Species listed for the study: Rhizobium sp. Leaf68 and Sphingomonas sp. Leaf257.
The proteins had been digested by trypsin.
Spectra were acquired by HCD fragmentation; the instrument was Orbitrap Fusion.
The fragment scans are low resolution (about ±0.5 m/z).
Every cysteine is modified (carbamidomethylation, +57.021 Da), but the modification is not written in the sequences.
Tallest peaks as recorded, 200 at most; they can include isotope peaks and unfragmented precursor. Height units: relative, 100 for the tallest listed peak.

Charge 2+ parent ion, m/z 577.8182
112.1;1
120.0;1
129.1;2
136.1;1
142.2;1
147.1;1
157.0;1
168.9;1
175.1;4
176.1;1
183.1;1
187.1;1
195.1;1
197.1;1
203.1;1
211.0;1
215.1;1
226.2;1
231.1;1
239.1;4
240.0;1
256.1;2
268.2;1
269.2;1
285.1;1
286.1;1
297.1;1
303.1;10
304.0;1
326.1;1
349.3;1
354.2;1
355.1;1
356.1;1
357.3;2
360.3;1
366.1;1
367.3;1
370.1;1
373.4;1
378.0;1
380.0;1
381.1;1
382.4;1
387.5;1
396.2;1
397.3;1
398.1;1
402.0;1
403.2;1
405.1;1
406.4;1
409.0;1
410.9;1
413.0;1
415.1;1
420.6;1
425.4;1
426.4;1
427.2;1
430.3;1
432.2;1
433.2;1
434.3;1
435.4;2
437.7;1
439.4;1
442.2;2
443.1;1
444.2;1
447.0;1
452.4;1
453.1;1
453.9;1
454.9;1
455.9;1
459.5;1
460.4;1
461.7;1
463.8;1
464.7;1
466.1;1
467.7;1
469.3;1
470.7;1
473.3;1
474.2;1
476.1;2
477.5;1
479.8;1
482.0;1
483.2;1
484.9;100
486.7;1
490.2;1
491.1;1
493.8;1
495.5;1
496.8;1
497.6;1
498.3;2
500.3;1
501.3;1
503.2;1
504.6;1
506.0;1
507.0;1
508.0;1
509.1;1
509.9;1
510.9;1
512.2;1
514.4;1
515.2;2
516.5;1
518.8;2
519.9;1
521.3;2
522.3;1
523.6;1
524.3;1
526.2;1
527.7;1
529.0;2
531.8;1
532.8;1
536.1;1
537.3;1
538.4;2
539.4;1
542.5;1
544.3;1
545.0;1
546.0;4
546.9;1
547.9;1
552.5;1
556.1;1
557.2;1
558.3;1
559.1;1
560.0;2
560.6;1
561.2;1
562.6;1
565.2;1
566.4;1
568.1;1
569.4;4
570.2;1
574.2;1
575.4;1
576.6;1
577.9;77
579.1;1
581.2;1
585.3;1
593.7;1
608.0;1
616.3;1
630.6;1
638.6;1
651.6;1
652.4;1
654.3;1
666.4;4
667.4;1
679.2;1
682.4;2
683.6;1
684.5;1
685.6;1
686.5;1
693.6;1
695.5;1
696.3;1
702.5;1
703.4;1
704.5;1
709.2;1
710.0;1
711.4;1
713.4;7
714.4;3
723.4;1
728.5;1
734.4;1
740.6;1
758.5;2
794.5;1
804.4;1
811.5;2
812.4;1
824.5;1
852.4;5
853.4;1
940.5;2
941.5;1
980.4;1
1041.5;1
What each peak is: y1 +R 175.1; y2 +Q 303.1; y6 713.4; y8++ +VR 484.9; b4 442.2; b5-H2O 521.3; b4 M+1 443.1; b5-H2O M+1 522.3; y6 M+1 714.4
Interpretation: ADVRPLAEQR [secure]
Formula: C48H83N17O16
Monoisotopic mass: 1153.6204 Da
Error: +1.3 ppm
Matched intensity: 34%
Bond coverage: 4 of 9
Precursor neutral mass: 1153.622 Da
Stretches of unproven order: A1-D2, V3-R4, P5-E8